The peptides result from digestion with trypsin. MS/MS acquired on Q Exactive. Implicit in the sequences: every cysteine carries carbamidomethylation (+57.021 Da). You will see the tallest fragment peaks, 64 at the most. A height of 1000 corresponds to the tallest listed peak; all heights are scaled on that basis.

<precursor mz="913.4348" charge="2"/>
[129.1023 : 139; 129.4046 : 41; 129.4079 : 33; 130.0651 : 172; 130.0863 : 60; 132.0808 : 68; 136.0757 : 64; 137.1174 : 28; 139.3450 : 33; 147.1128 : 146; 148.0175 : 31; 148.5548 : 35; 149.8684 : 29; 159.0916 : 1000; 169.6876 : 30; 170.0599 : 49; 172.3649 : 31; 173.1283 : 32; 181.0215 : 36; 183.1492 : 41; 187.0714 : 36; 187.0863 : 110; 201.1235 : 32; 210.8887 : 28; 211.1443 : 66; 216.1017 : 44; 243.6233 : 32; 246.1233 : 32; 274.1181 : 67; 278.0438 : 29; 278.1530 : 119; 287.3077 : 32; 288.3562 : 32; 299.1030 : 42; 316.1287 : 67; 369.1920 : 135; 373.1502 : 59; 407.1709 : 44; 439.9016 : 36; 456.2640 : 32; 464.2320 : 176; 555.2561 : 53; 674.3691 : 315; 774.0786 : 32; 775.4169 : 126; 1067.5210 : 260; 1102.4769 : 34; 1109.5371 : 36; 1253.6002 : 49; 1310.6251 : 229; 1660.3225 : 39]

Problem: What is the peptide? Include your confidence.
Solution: ISWEGWYETPLWMK
Estimated confidence: 99%

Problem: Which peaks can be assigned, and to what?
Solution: y1 147.1128 | y2 278.1530 | y3 464.2320 | y5 674.3691 | y6 775.4169 | y8 1067.5210 | y9 1253.6002 | y10 1310.6251 | b2 201.1235 | y1-H2O 129.1023 | y1-NH3 130.0863 | b3-H2O 369.1920 | b5-H2O 555.2561 | a2 173.1283 | internal PL-CO 183.1492 | internal EG 187.0714 | internal PL 211.1443 | internal SW-CO 246.1233 | internal SW 274.1181 | internal WE 316.1287 | internal WEG 373.1502 | internal GWY 407.1709 | imm. Y 136.0757 | imm. W 159.0916

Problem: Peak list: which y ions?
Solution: y1, y2, y3, y5, y6, y8, y9 and y10.

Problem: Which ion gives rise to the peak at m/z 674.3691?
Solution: The ion y5 gives the peak at m/z 674.3691; it corresponds to the last 5 residues (PLWMK), charge 1+.